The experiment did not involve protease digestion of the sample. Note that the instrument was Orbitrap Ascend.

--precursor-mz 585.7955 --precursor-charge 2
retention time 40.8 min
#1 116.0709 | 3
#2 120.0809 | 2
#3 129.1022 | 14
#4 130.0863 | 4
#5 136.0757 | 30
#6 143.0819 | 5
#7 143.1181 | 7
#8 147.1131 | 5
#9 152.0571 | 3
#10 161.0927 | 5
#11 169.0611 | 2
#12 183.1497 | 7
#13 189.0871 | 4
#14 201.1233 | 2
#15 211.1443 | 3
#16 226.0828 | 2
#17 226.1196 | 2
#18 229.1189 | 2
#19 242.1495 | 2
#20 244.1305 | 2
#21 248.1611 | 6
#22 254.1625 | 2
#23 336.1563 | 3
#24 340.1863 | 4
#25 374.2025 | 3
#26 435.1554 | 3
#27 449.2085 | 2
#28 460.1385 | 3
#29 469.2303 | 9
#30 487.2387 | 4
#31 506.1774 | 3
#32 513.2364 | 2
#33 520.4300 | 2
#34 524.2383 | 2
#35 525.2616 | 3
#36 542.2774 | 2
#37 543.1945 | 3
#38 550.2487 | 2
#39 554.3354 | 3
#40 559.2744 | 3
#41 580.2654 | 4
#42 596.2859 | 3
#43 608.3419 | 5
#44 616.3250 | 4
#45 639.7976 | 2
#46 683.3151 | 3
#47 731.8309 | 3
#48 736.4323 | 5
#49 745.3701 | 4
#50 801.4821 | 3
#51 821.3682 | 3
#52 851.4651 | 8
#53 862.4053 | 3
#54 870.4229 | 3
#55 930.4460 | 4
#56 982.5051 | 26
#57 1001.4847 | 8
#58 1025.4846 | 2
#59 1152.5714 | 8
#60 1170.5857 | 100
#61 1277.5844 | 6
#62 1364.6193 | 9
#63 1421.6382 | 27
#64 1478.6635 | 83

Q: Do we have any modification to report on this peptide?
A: No modifications to list.

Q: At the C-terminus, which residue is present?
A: K (lysine).

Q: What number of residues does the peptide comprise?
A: Peptide length = 10 residues.

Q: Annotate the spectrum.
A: 147.1131: y1, 248.1611: y2, 608.3419: y5, 736.4323: y6, 851.4651: y7, 982.5051: y8, 542.2774: y9++, 189.0871: b2, 435.1554: b4, 129.1022: y1-H2O, 130.0863: y1-NH3, 161.0927: a2, 1170.5857: precursor, 120.0809: Imm-F

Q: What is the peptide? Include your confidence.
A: STMDKFNVTK, probability 99%